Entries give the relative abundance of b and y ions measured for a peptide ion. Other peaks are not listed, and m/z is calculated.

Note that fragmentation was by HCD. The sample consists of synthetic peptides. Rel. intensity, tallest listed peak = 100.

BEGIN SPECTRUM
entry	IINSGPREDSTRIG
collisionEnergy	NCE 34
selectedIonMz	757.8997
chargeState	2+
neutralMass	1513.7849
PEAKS
189.123 <13.5> y2
227.175 <32.9> b2
341.218 <11.8> b3
446.272 <10.7> y4
533.304 <100.0> y5
544.278 <8.6> y10^2+
587.794 <8.3> y11^2+
648.331 <12.4> y6
663.842 <53.5> b12^2+
720.384 <7.9> b13^2+
777.374 <13.1> y7
982.495 <58.7> b9
END SPECTRUM

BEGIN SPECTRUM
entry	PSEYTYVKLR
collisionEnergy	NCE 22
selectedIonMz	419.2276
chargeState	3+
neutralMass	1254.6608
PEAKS
175.119 <3.8> y1
185.092 <6.8> b2
208.653 <2.4> y3^2+
258.187 <5.5> y4^2+
288.203 <8.7> y2
314.135 <2.9> b3
339.719 <4.9> y5^2+
390.242 <4.5> y6^2+
416.298 <27.4> y3
471.774 <18.9> y7^2+
477.198 <4.0> b4
515.366 <17.7> y4
536.295 <23.0> y8^2+
541.282 <0.7> b9^2+
578.246 <6.9> b5
579.811 <100.0> y9^2+
678.430 <6.9> y5
741.309 <4.7> b6
779.477 <5.5> y6
840.377 <0.6> b7
942.541 <3.6> y7
END SPECTRUM

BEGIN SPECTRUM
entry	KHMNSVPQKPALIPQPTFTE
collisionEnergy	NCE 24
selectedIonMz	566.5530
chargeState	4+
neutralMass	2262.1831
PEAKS
148.060 <67.7> y1
199.104 <5.1> b3^2+
249.108 <42.9> y2
266.161 <1.6> b2
299.642 <1.2> b5^2+
349.176 <12.9> b6^2+
396.177 <4.5> y3
397.202 <1.4> b3
444.580 <3.3> b12^3+
482.275 <4.4> b13^3+
514.626 <1.9> b14^3+
525.779 <2.8> b9^2+
557.312 <8.8> b15^3+
594.277 <20.0> y5
598.277 <2.2> b5
609.824 <2.5> b11^2+
623.345 <6.1> b17^3+
666.366 <65.6> b12^2+
697.345 <36.6> b6
706.051 <9.1> b19^3+
722.908 <100.0> b13^2+
771.435 <3.4> b14^2+
783.930 <6.2> y14^2+
819.388 <14.3> y7
835.464 <52.9> b15^2+
922.456 <3.8> b8
934.514 <5.6> b17^2+
1008.048 <1.8> b18^2+
1050.551 <1.3> b9
END SPECTRUM

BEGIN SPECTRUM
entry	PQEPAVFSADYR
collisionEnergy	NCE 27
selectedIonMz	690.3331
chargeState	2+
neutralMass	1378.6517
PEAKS
175.119 <1.7> y1
226.119 <61.1> b2
338.182 <40.2> y2
355.161 <78.8> b3
452.214 <1.5> b4
453.209 <1.6> y3
513.256 <7.9> y9^2+
523.251 <3.9> b5
524.246 <2.8> y4
577.777 <1.6> y10^2+
611.278 <8.5> y5
622.320 <6.9> b6
641.807 <1.9> y11^2+
758.347 <22.2> y6
769.388 <2.4> b7
856.420 <0.5> b8
857.415 <6.4> y7
927.457 <0.7> b9
928.452 <5.4> y8
1025.505 <100.0> y9
1042.484 <7.3> b10
1154.548 <38.1> y10
1282.606 <3.3> y11
END SPECTRUM

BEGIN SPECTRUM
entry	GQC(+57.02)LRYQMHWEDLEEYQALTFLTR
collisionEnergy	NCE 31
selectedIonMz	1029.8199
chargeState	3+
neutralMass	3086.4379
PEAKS
175.119 <7.8> y1
186.087 <5.0> b2
276.167 <8.3> y2
389.251 <8.8> y3
536.319 <16.6> y4
587.766 <62.5> b9^2+
637.367 <24.7> y5
680.806 <34.7> b10^2+
745.327 <44.7> b11^2+
750.451 <21.4> y6
802.840 <100.0> b12^2+
821.488 <49.5> y7
859.382 <31.1> b13^2+
906.425 <13.5> b7
923.904 <37.6> b14^2+
949.547 <45.4> y8
988.425 <39.1> b15^2+
1025.997 <8.3> y16^2+
1037.466 <46.3> b8
1069.957 <11.5> b16^2+
1112.610 <51.1> y9
1169.504 <8.8> b18^2+
1174.524 <34.3> b9
1241.652 <36.4> y10
1370.695 <32.7> y11
1483.779 <13.2> y12
1598.806 <17.1> y13
1727.849 <11.6> y14
1913.928 <9.2> y15
END SPECTRUM

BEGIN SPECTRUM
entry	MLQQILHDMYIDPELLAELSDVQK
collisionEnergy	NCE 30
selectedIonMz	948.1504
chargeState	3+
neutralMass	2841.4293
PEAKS
147.113 <8.6> y1
245.132 <6.7> b2
275.171 <18.0> y2
373.190 <8.0> b3
374.240 <14.6> y3
489.267 <34.7> y4
490.255 <11.0> b8^2+
501.249 <11.5> b4
555.775 <2.8> b9^2+
576.299 <46.5> y5
614.333 <10.7> b5
637.307 <11.1> b10^2+
671.367 <23.0> y12^2+
689.383 <38.8> y6
693.849 <1.7> b11^2+
727.417 <6.3> b6
751.363 <15.3> b12^2+
799.889 <5.8> b13^2+
818.425 <54.2> y7
889.463 <100.0> y8
920.952 <5.9> b15^2+
979.503 <21.9> b8
1002.547 <56.9> y9
1013.013 <1.9> b17^2+
1110.543 <36.3> b9
1115.631 <24.2> y10
1244.673 <7.7> y11
1273.607 <41.9> b10
1341.726 <27.4> y12
1386.691 <36.2> b11
1456.753 <11.9> y13
1501.718 <61.3> b12
1727.813 <2.8> b14
END SPECTRUM